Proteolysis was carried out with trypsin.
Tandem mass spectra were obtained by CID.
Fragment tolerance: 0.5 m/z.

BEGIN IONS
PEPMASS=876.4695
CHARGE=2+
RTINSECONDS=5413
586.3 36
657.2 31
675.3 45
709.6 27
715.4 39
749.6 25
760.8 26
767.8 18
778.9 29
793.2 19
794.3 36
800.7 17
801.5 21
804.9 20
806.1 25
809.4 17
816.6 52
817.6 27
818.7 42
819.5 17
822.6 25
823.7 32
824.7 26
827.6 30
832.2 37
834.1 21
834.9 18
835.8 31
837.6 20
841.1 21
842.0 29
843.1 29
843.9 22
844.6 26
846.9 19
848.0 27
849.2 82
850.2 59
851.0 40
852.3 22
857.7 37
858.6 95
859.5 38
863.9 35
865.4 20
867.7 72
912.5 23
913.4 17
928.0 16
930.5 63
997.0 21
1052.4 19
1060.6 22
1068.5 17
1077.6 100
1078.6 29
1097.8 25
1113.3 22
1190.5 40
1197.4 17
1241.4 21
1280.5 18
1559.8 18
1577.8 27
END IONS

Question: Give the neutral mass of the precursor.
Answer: Multiplying (m/z − 1.00728) by 2 gives a neutral mass of 1750.924 Da.

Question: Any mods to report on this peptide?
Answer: No, there is none to report.

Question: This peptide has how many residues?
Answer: Peptide length = 15 residues.

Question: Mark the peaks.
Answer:
  586.3 y5
  715.4 y6
  816.6 y7
  930.5 y8
  1077.6 y9
  1190.5 y10
  675.3 b6
  822.6 b7
  1280.5 b11
  1577.8 b14
  912.5 y8-H2O
  1060.6 y9-NH3
  1559.8 b14-H2O
  867.7 parent-H2O^2
  817.6 y7 13C
  1078.6 y9 13C

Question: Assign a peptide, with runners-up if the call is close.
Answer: TLAEFLFNTENALIR
Estimated probability: 99%

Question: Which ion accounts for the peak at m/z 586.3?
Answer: m/z 586.3, ion y5, the last 5 residues (NALIR), charge 1+.

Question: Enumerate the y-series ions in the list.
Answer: y5, y6, y7, y8, y9 and y10.